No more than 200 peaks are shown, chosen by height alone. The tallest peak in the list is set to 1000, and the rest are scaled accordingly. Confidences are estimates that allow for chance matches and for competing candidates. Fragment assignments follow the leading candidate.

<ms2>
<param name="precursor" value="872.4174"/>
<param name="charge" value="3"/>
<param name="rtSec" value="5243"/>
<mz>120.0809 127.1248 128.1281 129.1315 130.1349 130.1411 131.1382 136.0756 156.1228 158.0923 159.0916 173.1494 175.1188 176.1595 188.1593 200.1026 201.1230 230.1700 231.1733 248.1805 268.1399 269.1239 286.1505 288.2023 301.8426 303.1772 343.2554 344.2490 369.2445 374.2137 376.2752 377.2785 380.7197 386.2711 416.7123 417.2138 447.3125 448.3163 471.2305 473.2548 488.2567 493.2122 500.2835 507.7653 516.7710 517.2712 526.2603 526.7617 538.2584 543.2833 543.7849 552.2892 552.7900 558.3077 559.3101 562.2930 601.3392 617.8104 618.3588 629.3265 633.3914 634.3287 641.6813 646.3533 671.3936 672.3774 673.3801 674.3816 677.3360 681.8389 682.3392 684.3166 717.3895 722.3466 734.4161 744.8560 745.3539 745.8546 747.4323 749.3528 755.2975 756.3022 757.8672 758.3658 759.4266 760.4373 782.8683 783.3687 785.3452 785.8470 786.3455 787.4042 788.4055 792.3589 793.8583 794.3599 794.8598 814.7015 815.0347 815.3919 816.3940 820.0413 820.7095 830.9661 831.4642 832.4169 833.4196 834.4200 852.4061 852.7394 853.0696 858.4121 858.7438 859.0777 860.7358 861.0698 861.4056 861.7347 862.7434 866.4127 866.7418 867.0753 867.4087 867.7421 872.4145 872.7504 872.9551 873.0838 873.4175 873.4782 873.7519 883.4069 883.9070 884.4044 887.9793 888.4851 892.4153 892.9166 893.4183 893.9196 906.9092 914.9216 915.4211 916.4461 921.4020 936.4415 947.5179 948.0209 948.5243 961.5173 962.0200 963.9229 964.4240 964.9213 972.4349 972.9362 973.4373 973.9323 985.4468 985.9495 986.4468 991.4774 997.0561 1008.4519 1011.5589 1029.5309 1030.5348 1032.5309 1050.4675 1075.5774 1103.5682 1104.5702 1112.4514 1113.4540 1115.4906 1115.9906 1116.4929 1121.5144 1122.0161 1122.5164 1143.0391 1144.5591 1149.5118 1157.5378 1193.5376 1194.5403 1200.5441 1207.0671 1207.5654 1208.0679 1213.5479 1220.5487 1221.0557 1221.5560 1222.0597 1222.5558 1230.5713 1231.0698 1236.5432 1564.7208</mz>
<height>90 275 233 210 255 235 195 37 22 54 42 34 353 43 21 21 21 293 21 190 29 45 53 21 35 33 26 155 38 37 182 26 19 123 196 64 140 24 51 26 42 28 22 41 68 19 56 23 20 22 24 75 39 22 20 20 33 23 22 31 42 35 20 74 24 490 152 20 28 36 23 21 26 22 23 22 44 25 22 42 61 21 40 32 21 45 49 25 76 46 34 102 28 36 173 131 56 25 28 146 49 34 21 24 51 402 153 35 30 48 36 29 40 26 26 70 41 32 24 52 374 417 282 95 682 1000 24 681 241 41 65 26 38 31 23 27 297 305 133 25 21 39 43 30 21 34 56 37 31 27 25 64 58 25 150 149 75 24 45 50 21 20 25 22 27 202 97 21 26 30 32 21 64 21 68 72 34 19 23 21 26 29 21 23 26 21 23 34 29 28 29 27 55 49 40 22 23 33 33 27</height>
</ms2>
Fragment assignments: 175.1188 (y1 +R), 303.1772 (y2 +Q), 374.2137 (y3 +A), 488.2567 (y4 +N), 601.3392 (y5 +I), 672.3774 (y6 +A), 787.4042 (y7 +D), 526.2603 (y9++ +LE[Cation:Na]), 792.3589 (y14++), 892.4153 (y16++ +IS), 985.4468 (y18++ +AD), 1115.4906 (y20++ +ME), 386.2711 (b1 +[TMT6plex]-R), 646.3533 (b3 +ME), 717.3895 (b4 +A), 832.4169 (b5 +D), 416.7123 (b5++), 473.2548 (b6++ +I), 1032.5309 (b7 +S), 516.7710 (b7++), 1103.5682 (b8 +A), 552.2892 (b8++), 617.8104 (b9++ +M), 681.8389 (b10++ +Q), 1564.7208 (b12 +SD), 782.8683 (b12++), 914.9216 (b14++ +LE[Cation:Na]), 972.4349 (b15++ +D), 1121.5144 (b18++ +AIN), 1221.0557 (b20++ +AQ), 158.0923 (y1-NH3), 286.1505 (y2-NH3), 471.2305 (y4-NH3), 921.4020 (y8-NH3), 1149.5118 (y10-NH3), 1236.5432 (y11-NH3), 883.4069 (y16-H2O++), 883.9070 (y16-NH3++), 500.2835 (b2-NH3), 629.3265 (b3-NH3), 815.3919 (b5-NH3), 507.7653 (b7-H2O++), 543.2833 (b8-H2O++), 963.9229 (b15-NH3++), 618.3588 (a3), 1075.5774 (a8), 866.4127 (precursor-H2O+++), 866.7418 (precursor-NH3+++), 872.4145 (precursor+++), 200.1026 (int(AQ)), 201.1230 (int(IS)), 230.1700 (cleaved tag), 127.1248 (reporter), 128.1281 (reporter), 129.1315 (reporter), 130.1349 (reporter), 130.1411 (reporter), 131.1382 (reporter), 231.1733 (cleaved tag isotope), 417.2138 (b5++ isotope), 517.2712 (b7++ isotope), 526.7617 (y9++ isotope), 543.7849 (b8-H2O++ isotope), 552.7900 (b8++ isotope), 673.3801 (y6 isotope), 674.3816 (y6 2nd isotope), 682.3392 (b10++ isotope), 783.3687 (b12++ isotope), 788.4055 (y7 isotope), 816.3940 (b5-NH3 isotope), 833.4196 (b5 isotope), 834.4200 (b5 2nd isotope), 867.0753 (precursor-NH3+++ isotope), 867.4087 (precursor-NH3+++ 2nd isotope), 867.7421 (precursor-NH3+++ 3rd isotope), 872.7504 (precursor+++ isotope), 873.0838 (precursor+++ 2nd isotope), 873.4175 (precursor+++ 3rd isotope), 884.4044 (y16-NH3++ isotope), 892.9166 (y16++ isotope), 893.4183 (y16++ 2nd isotope), 893.9196 (y16++ 3rd isotope), 915.4211 (b14++ isotope), 964.4240 (b15-NH3++ isotope), 964.9213 (b15-NH3++ 2nd isotope), 972.9362 (b15++ isotope), 973.4373 (b15++ 2nd isotope), 973.9323 (b15++ 3rd isotope), 985.9495 (y18++ isotope), 986.4468 (y18++ 2nd isotope), 1104.5702 (b8 isotope), 1115.9906 (y20++ isotope), 1116.4929 (y20++ 2nd isotope), 1122.0161 (b18++ isotope), 1122.5164 (b18++ 2nd isotope), 1221.5560 (b20++ isotope), 1222.0597 (b20++ 2nd isotope), 1222.5558 (b20++ 3rd isotope)
Suggested sequence: [TMT6plex]-RMEADISAMQSDLEDAINAQR with a sodium ion in place of a proton (+21.982 Da) (unlocalised) (prob. 0.90)
From protein: Paramyosin (A0A286QYA2)
Protein positions: 652-672
Neutral mass: 2614.230 Da

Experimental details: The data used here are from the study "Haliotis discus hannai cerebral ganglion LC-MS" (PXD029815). Sample origin: Haliotis discus hannai. The sample: run type: fraction series; material: cerebral ganglion; time of day: 00:00 (group D) and 12:00 (group L) mixed in TMT set. For digestion, trypsin was used. Which instrument and fragmentation? LTQ FT and HCD.